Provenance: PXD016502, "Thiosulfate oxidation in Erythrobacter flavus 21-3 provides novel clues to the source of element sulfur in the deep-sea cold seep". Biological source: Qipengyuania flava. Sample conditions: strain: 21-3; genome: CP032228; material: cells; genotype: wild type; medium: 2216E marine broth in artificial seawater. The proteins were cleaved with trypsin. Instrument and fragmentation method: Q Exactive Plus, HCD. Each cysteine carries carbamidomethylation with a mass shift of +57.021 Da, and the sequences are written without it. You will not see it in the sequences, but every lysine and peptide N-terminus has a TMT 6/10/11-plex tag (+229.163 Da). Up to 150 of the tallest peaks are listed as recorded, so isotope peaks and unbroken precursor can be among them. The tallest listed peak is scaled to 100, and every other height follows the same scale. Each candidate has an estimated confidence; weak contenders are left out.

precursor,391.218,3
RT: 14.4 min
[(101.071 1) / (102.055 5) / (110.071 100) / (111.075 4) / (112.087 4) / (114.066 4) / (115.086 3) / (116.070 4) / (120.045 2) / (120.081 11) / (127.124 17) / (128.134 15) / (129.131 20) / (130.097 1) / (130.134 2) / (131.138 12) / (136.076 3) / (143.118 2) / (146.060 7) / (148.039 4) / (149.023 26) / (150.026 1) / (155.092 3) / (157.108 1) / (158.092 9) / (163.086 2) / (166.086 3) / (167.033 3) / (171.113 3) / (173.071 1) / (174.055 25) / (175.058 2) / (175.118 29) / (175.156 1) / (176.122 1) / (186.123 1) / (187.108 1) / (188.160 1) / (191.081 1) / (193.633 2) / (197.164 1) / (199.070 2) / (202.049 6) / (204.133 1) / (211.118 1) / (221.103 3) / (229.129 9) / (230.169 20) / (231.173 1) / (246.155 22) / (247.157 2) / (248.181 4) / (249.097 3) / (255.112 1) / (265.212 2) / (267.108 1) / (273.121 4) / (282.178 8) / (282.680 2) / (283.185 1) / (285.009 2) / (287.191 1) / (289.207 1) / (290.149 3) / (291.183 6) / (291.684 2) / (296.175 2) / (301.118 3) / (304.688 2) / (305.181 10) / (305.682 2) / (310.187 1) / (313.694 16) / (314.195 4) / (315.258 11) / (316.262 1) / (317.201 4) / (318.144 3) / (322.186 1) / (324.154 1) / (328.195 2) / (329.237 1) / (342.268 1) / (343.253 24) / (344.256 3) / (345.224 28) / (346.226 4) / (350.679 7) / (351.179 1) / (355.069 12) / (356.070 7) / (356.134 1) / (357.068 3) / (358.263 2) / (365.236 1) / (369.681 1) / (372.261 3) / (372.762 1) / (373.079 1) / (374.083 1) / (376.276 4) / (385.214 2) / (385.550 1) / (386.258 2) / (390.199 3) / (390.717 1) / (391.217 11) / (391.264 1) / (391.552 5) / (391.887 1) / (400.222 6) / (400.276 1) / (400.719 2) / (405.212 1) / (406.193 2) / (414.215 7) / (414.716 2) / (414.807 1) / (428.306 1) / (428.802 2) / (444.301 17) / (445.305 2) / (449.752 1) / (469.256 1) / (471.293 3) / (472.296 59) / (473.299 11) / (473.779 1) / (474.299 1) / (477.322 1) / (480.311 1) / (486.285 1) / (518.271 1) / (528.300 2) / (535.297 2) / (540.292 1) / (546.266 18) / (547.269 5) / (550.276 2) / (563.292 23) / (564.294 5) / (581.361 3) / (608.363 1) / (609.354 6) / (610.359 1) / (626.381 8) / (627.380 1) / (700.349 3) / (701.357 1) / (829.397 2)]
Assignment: LHEIM[Oxidation]AGR
Reliability: 0.50
Close rivals: none of these [0.50]
Observed mass: 1170.632 Da
What each peak is:
102.06  imm(E)
110.07  imm(H)
111.08  imm(H) 13C
112.09  imm(R-NH3)
127.12  reporter
128.13  reporter
129.13  reporter
130.13  reporter
131.14  reporter
157.11  y_1-H2O
158.09  y_1-NH3
175.12  y_1
176.12  y_1 13C
230.17  whole tag
231.17  whole tag 13C
296.18  b_3-H2O++
305.18  b_3++
305.68  b_3++ 13C
315.26  a_1
316.26  a_1 13C
343.25  b_1
344.26  b_1 13C
385.21  precursor-H2O+++
385.55  precursor-H2O+++ 13C
391.22  precursor+++
391.55  precursor+++ 13C
391.89  precursor+++ 13C2
406.19  y_7-H2O++
480.31  b_2
546.27  y_5-NH3
547.27  y_5-NH3 13C
563.29  y_5
564.29  y_5 13C
581.36  a_3
609.35  b_3
610.36  b_3 13C
829.40  y_7